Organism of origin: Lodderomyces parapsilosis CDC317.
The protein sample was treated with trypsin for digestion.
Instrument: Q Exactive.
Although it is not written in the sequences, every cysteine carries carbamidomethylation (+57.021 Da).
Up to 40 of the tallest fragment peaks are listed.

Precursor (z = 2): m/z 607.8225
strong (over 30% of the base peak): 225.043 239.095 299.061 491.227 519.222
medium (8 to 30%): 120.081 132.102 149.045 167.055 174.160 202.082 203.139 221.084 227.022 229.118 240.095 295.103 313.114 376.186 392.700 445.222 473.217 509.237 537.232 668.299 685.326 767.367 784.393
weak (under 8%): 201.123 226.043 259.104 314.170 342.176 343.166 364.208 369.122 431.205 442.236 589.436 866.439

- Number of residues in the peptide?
  12 residues in total.

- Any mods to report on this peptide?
  Nope.

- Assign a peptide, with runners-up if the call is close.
  NSGLANQVVEAL (0.99)

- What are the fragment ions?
  y(1) = 132.102; y(2) = 203.139; b(2) = 202.082; b(3) = 259.104; b(7) = 685.326; b(8) = 784.393; y(3)-H2O = 314.170; b(7)-NH3 = 668.299; b(8)-NH3 = 767.367; b(9)-NH3 = 866.439

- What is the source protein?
  Opaque-phase-specific protein OP4 (CPAR2_500500, G8BHA0, Candida parapsilosis), residues 208 to 219.

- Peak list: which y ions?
  y1 and y2.

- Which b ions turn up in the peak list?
  b2, b3, b7 and b8.